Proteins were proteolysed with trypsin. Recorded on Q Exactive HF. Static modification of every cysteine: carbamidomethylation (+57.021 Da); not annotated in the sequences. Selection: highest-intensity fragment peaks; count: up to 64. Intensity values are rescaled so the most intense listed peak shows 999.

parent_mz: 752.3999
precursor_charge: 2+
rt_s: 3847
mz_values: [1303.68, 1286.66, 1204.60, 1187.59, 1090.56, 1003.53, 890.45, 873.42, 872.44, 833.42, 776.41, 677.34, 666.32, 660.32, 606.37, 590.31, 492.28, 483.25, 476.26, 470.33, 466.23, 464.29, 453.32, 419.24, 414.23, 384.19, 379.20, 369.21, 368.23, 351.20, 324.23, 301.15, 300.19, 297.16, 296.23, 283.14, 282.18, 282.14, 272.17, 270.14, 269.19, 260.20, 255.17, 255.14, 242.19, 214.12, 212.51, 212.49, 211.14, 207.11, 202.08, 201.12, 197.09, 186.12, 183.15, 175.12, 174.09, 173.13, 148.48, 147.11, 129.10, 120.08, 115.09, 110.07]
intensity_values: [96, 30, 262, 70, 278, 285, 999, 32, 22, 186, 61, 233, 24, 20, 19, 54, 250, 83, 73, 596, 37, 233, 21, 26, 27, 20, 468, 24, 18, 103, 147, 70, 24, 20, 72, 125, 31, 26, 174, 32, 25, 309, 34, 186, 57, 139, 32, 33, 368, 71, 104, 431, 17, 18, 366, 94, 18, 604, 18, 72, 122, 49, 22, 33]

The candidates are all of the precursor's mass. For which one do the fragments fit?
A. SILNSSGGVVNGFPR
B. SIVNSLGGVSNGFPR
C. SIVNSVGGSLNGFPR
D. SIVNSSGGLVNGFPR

B: SIVNSLGGVSNGFPR. The counts of b and y ions that match are 7 for A, 16 for B, 12 for C and 12 for D.

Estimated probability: 99%
Labelled peaks:
- y(1), 175.12
- y(2), 272.17
- y(3), 419.24
- y(4), 476.26
- y(5), 590.31
- y(6), 677.34
- y(7), 776.41
- y(8), 833.42
- y(9), 890.45
- y(10), 1003.53
- y(11), 1090.56
- y(12), 1204.60
- y(13), 1303.68
- b(2), 201.12
- b(3), 300.19
- b(4), 414.23
- y(2)-NH3, 255.14
- y(9)-H2O, 872.44
- y(9)-NH3, 873.42
- y(12)-NH3, 1187.59
- y(13)-NH3, 1286.66
- b(3)-H2O, 282.18
- b(5)-H2O, 483.25
- a(2), 173.13
- NS-CO internal, 174.09
- VN-CO internal, 186.12
- NS internal, 202.08
- VN internal, 214.12
- VNS-H2O internal, 283.14
- VNS internal, 301.15
- immonium F, 120.08